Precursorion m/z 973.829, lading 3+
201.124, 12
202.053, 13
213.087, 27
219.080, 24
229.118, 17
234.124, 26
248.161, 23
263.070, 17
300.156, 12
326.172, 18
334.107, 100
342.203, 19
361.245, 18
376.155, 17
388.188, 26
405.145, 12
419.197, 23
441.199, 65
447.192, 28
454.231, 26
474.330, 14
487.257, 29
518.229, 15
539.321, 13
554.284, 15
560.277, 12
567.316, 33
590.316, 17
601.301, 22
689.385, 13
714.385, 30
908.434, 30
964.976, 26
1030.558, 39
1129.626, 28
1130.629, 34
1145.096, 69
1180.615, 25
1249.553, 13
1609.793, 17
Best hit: AM[+15.9949]DLLAPGIGEIIGGSQREDNYELLTK
ID confidence: 0.90
Chemical formula: C126H207N33O44S | Theoretical neutral mass: 2918.4695 Da | From protein: Asparagine--tRNA ligase (asnS, Q8RH70) | Organism: Fusobacterium nucleatum | Measured neutral mass: 2918.465 Da
Fragment ions:
201.124, 12 ?
202.053, 13 ?
213.087, 27 ?
219.080, 24 b2
229.118, 17 ?
234.124, 26 ?
248.161, 23 y2
263.070, 17 ?
300.156, 12 int. IGE
326.172, 18 ?
334.107, 100 b3
342.203, 19 int. DLL
361.245, 18 y3
376.155, 17 int. M[+15.9949]DL
388.188, 26 ?
405.145, 12 ?
419.197, 23 a4
441.199, 65 ?
447.192, 28 b4
454.231, 26 int. PGIGE
474.330, 14 y4
487.257, 29 ?
518.229, 15 ?
539.321, 13 ?
554.284, 15 ?
560.277, 12 b5
567.316, 33 b6-CH4SO
590.316, 17 ?
601.301, 22 ?
689.385, 13 ?
714.385, 30 ?
908.434, 30 ?
964.976, 26 ?
1030.558, 39 ?
1129.626, 28 ?
1130.629, 34 ?
1145.096, 69 y21++
1180.615, 25 y22++
1249.553, 13 ?
1609.793, 17 y14

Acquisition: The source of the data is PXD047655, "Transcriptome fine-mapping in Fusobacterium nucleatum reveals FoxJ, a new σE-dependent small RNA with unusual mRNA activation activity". The sample material stems from Fusobacterium nucleatum subsp. nucleatum ATCC 23726. Experimental condition: strain: ATCC 23726; material: cells; genome: NZ_CP028109.1. The digesting enzyme was trypsin. The instrument in this experiment was Orbitrap Fusion; ions were fragmented by HCD.